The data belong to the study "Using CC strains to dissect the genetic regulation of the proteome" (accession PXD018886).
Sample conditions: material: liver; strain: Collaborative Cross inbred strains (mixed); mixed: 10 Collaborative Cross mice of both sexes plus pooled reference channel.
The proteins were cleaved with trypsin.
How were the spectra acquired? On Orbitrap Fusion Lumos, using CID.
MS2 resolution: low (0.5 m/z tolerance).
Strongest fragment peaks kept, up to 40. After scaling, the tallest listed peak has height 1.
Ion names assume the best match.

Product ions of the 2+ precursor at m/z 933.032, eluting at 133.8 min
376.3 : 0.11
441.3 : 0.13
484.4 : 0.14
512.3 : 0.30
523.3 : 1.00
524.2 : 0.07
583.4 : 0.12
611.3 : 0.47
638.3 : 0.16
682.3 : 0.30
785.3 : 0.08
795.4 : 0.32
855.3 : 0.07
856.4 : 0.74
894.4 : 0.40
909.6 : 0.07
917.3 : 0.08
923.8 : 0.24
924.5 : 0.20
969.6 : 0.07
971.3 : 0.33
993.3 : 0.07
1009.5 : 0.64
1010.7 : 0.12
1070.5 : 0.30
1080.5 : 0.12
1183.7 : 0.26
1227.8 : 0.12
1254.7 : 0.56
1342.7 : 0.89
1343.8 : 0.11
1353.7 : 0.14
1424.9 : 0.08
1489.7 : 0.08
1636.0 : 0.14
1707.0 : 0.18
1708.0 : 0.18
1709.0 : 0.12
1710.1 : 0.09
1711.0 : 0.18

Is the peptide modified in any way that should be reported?
Yes, specifically a TMT 6/10/11-plex tag on the N-terminus and a TMT 6/10/11-plex tag on K13.

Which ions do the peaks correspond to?
y1 = 376.3, y2 = 523.3, y3 = 638.3, y4 = 785.3, y5 = 856.4, y6 = 971.3, y7 = 1070.5, y8 = 1183.7, y9 = 1254.7, y10 = 1353.7, y11 = 1424.9, b2 = 441.3, b3 = 512.3, b4 = 611.3, b5 = 682.3, b6 = 795.4, b7 = 894.4, b8 = 1009.5, b9 = 1080.5, b10 = 1227.8, b11 = 1342.7, b12 = 1489.7, a3 = 484.4, a4 or y8-18(2+) = 583.4, precursor-18(2+) = 923.8, y2 isotope = 524.2, b8 isotope = 1010.7, b11 isotope = 1343.8

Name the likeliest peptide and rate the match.
* (tmt)-PNAVALVDAFDFK(tmt)	high

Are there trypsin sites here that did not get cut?
Zero missed sites.